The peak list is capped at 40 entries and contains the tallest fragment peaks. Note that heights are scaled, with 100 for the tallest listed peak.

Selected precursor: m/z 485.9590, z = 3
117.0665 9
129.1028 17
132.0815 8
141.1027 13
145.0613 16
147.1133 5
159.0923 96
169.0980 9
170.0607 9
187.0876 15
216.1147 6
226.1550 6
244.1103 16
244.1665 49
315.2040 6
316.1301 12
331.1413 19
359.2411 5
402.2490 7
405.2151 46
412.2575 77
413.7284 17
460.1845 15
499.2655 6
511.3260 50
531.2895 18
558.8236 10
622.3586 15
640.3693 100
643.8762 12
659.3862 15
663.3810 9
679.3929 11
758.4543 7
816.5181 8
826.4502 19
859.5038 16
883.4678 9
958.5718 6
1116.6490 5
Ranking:
1) IQNGNLSEVILKK (confidence 0.60)
2) none of these (confidence 0.40)
Labelled peaks:
117.0665 9 ?
129.1028 17 y1-H2O
132.0815 8 ?
141.1027 13 ?
145.0613 16 ?
147.1133 5 y1
159.0923 96 ?
169.0980 9 ?
170.0607 9 ?
187.0876 15 ?
216.1147 6 ?
226.1550 6 ?
244.1103 16 ?
244.1665 49 ?
315.2040 6 ?
316.1301 12 ?
331.1413 19 ?
359.2411 5 ?
402.2490 7 ?
405.2151 46 ?
412.2575 77 ?
413.7284 17 ?
460.1845 15 ?
499.2655 6 ?
511.3260 50 ?
531.2895 18 ?
558.8236 10 ?
622.3586 15 ?
640.3693 100 ?
643.8762 12 ?
659.3862 15 ?
663.3810 9 y12-NH3++
679.3929 11 ?
758.4543 7 ?
816.5181 8 y7
826.4502 19 ?
859.5038 16 ?
883.4678 9 ?
958.5718 6 ?
1116.6490 5 ?
Another precursor seems to contribute: SGWEVPAPK (2+), giving b2 (145.0613); y2 (244.1665); y3 (315.2040); b3 (331.1413); y4 (412.2575); b4 (460.1845); y5 (511.3260); y6 (640.3693); y7 (826.4502); y8 (883.4678)

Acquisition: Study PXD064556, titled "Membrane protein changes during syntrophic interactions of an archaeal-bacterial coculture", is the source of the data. Organisms in this study: Nitratidesulfovibrio vulgaris str. Hildenborough and Methanococcus maripaludis S2. Protease used: trypsin. The mass spectrometer used was Orbitrap Exploris 480, with HCD as the fragmentation method.